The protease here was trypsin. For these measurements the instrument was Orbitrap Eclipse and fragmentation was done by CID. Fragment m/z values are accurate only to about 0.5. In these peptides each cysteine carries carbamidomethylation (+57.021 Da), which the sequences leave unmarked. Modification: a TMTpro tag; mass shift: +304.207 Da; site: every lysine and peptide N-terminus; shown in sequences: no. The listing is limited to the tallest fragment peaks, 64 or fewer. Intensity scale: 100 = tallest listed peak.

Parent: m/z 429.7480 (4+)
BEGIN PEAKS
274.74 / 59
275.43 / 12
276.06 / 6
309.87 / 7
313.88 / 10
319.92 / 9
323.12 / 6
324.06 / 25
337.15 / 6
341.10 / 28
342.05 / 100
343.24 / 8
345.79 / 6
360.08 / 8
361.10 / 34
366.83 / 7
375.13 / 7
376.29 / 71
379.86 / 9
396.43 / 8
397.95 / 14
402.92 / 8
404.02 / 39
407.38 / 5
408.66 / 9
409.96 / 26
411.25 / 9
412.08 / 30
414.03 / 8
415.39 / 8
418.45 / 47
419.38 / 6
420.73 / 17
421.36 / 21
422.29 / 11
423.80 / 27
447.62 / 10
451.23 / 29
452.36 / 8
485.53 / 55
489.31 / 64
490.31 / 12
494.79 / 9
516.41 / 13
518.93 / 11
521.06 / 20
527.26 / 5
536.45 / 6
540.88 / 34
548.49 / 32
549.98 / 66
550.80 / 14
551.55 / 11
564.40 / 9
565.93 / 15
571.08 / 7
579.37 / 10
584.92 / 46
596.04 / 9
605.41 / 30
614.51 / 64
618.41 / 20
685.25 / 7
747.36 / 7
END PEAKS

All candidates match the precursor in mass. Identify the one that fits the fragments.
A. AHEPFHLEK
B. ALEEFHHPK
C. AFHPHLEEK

B fits best. b and y ions matched to peaks: 8 for A, 20 for B and 6 for C.

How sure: 0.99
Peaks accounted for: 376.29 = b1; 549.98 = y6++; 489.31 = b2; 614.51 = y7++; 485.53 = y5++; 584.92 = b7++; 548.49 = y2; 412.08 = y4++; 451.23 = y1; 618.41 = b3; 516.41 = b6++; 490.31 = b2 isotope; 452.36 = y1 isotope; 747.36 = b4